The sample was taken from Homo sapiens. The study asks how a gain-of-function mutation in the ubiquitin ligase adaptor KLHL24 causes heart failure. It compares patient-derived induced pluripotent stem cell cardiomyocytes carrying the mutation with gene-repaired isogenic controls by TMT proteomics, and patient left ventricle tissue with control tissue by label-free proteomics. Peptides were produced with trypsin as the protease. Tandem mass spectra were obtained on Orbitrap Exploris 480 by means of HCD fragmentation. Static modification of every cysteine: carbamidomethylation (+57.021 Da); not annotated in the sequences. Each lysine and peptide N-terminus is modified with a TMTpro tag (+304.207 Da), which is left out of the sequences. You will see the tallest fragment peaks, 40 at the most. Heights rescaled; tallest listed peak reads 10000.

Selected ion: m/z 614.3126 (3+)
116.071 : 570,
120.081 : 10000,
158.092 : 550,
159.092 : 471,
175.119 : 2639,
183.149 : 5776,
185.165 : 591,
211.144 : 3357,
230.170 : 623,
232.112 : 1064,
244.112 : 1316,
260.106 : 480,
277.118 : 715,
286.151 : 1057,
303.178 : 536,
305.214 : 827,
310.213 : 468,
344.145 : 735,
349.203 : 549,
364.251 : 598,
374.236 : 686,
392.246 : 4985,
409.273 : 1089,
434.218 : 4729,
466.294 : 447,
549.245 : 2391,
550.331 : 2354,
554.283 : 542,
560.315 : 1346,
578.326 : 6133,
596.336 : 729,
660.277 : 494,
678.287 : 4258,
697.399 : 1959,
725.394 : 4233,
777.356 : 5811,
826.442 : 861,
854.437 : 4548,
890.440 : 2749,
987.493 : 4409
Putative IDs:
#1 SWFEPLVEDMQR - 0.99
PTMs: only the fixed ones
Precursor mass error: +0.5 ppm
Intensity explained: 92%
Cleavages seen: 11 of 11
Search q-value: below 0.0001
Source protein: Apolipoprotein E (APOE, P02649)
Protein positions: 281-292
Residues whose order the peaks leave open: none
Peaks accounted for: 120.081 -> F immonium, 158.092 -> y1-NH3, 159.092 -> W immonium, 175.119 -> y1, 183.149 -> internal PL-CO, 211.144 -> internal PL, 232.112 -> internal MQ-CO, 260.106 -> internal MQ, 277.118 -> internal FE, 286.151 -> y2-NH3, 303.178 -> y2, 305.214 -> cleaved tag, 310.213 -> internal PLV, 344.145 -> internal VED, 364.251 -> a1, 392.246 -> b1, 434.218 -> y3, 549.245 -> y4, 550.331 -> a2, 554.283 -> internal PLVED, 560.315 -> b2-H2O, 578.326 -> b2, 660.277 -> y5-H2O, 678.287 -> y5, 697.399 -> a3, 725.394 -> b3, 777.356 -> y6, 826.442 -> a4, 854.437 -> b4, 890.440 -> y7, 987.493 -> y8